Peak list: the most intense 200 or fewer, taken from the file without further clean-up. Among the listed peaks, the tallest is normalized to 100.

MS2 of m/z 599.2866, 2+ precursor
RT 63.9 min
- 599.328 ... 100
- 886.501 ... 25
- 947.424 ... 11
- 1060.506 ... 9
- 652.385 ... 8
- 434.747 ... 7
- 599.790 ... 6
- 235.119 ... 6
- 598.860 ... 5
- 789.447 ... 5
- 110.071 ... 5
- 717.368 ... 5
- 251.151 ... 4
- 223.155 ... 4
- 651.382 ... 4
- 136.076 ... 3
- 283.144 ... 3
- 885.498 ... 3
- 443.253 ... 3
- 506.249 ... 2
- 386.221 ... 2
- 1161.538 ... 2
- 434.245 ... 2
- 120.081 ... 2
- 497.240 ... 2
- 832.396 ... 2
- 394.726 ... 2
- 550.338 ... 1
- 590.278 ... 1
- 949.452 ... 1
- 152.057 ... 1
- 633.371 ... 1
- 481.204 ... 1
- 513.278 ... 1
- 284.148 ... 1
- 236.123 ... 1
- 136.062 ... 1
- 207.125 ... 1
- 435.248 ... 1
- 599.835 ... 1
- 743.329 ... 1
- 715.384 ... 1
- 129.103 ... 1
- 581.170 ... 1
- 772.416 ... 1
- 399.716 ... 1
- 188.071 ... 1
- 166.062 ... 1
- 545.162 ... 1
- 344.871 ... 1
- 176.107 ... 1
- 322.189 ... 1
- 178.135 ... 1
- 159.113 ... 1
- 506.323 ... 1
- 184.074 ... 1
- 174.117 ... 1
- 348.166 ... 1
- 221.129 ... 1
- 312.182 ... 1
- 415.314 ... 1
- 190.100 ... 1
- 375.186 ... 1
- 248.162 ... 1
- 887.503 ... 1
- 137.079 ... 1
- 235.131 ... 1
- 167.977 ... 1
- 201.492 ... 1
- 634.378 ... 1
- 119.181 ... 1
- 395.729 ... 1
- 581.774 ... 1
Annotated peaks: 717.37 y5+, 832.40 y6+, 947.42 y7+, 1060.51 y8+, 251.15 b2+, 481.20 b4+, 497.24 b8++, 348.17 b3-H2O+, 223.16 a2+, 590.28 parent-H2O++, 513.28 DIRQ internal, 110.07 imm H
Interpretation: HLDDIRQDW
Probability correct: 0.99
Modified residues: none
Elemental formula: C52H76N16O17
Calculated monoisotopic mass: 1196.5574 Da
Error: +1.0 ppm
Intensity explained: 18%
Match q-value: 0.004
Protein's organism: Homo sapiens
Observed mass: 1196.559 Da

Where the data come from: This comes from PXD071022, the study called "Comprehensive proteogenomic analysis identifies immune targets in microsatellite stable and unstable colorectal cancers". Sample origin: Homo sapiens. The sample: material: primary tumor tissue (colon); clinical group: gastrointestinal stromal tumor; extract: HLA class I peptides (W6/32 immunoprecipitation). The peptides were measured without protease digestion. The mass spectrometer was Orbitrap Ascend.